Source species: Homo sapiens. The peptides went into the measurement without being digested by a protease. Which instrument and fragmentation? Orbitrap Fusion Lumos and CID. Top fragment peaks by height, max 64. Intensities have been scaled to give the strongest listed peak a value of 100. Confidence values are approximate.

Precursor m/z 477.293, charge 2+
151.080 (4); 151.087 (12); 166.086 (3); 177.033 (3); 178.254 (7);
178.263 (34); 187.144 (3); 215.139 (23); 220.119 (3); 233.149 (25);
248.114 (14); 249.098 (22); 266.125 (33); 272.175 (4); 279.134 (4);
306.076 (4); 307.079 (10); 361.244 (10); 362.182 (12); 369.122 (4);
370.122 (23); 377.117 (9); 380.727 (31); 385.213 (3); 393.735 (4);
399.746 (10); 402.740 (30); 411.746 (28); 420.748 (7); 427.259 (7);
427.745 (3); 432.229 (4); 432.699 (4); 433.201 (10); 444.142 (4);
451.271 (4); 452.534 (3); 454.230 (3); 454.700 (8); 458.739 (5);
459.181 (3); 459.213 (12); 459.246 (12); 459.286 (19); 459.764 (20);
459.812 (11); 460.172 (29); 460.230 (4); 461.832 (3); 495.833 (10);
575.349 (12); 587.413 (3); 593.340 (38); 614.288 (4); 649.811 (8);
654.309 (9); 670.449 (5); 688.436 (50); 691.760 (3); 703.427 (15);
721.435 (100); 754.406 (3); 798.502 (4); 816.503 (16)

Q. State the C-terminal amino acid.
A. Leucine or isoleucine (L/I).

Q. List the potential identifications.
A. HQTLLKTL
Confidence: 99%

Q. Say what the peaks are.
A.
y2-18	215.139
y2	233.149
b2-18	248.114
b2-17	249.098
b2	266.125
y3	361.244
b7-18^2+	402.740
b7^2+	411.746
y5	587.413
b5	593.340
y6-18	670.449
b6-18	703.427
b6	721.435
y7-18	798.502

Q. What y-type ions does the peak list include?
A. y2, y3 and y5.

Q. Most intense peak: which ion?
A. The ion b6 accounts for m/z 721.435: the first 6 residues (HQTLLK), charge 1+.

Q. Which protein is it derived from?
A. Purine nucleoside phosphorylase LACC1 (LACC1, Q8IV20), residues 21 to 28.